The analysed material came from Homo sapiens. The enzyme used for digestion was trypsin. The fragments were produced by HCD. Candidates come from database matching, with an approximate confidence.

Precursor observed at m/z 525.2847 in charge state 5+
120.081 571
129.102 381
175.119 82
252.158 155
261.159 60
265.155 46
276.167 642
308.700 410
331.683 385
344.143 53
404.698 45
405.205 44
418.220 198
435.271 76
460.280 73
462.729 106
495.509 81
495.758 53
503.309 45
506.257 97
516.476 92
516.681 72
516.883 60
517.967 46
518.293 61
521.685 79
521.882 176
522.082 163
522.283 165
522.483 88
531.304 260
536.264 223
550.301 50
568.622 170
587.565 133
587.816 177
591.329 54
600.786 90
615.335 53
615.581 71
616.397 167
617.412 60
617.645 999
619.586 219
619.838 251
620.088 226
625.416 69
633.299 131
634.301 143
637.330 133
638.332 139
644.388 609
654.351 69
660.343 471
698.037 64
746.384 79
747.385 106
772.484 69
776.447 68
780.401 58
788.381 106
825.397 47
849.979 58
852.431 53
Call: FNRLLKFSRLFEFFDRTETR [confident]
PTMs: none
Formula: C122H184N34O31
Theoretical neutral mass: 2621.3867 Da
Explained intensity: 62%
Backbone bonds with an ion: 12 of 19
Protein: Cyclic nucleotide-gated channel alpha-3 (CNGA3, Q16281)
Protein positions: 275-294
Precursor neutral mass: 2621.387 Da
Order not shown by the fragments: F1-R3, S8-F11, F14-D15, T17-E18
Peak labels: 175.12 = y1 | 276.17 = y2 | 506.26 = y4 | 331.68 = y5^2 | 462.73 = y7^2 | 536.26 = y8^2 | 600.79 = y9^2 | 852.43 = y13^2 | 568.62 = y13^3 | 617.65 = y14^3 | 660.34 = y15^3 | 698.04 = y16^3 | 418.22 = b3 | 531.30 = b4 | 644.39 = b5 | 772.48 = b6 | 460.28 = b7^2 | 776.45 = b12^2 | 517.97 = b12^3 | 849.98 = b13^2 | 654.35 = b15^3 | 503.31 = a4 | 616.40 = a5 | 521.69 = prec-18^5 | 521.88 = prec-17^5 | 261.16 = internal-LF | 120.08 = immonium F | 522.08 = prec-17^5 13C | 522.28 = prec-17^5 13C2 | 522.48 = prec-17^5 13C3